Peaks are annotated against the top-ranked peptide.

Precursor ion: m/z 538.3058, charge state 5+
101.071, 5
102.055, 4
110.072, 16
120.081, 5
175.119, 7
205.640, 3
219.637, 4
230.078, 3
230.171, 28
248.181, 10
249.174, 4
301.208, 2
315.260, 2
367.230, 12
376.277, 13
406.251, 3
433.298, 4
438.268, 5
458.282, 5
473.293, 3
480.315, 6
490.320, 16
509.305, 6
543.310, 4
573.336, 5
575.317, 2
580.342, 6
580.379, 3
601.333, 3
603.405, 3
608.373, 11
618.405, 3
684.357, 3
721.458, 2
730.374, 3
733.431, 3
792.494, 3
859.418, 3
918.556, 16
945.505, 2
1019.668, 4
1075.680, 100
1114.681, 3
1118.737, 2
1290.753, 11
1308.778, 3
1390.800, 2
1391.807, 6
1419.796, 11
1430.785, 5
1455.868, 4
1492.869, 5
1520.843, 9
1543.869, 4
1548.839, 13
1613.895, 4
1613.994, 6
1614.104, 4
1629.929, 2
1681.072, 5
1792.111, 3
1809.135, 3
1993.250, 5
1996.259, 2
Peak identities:
ion	m/z
y(1)	175.119
y(5)	575.317
y(8)	945.505
b(1)	301.208
b(2)	438.268
b(2)++	219.637
b(3)	509.305
b(4)	580.342
b(10)	1492.869
b(11)	1629.929
imm. Q	101.071
imm. E	102.055
imm. H	110.072
whole tag	230.171
Rank 1: [TMT6plex]-AHAALQGK[TMT6plex]EQHLLEQAELSR - 90%
PTMs: a TMT 6/10/11-plex tag on the N-terminus and a TMT 6/10/11-plex tag on K8; Molecular formula: C111[13C]8H197N33[15N]2O35; Theoretical neutral mass: 2686.4920 Da; Error: +0.2 ppm; Explained intensity: 21%; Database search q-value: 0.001; Protein match: Centrosome-associated protein CEP250 (CEP250, Q9BV73)

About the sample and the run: The sample material stems from Homo sapiens. Recorded for this sample: strain: iPSC line with NKX2-1 GFP and SFTPC tdTomato reporters; material: iPSC-derived alveolar epithelial type 2 cells; genotype: doxycycline-inducible KRAS G12D in AAVS1; extract: whole proteome; tmt mix: doxycycline vs vehicle. Protein cleavage by trypsin. The mass spectrometer used for acquisition was Q Exactive HF-X. Processing: isotope clusters collapsed and converted to charge 1; other peaks left as measured.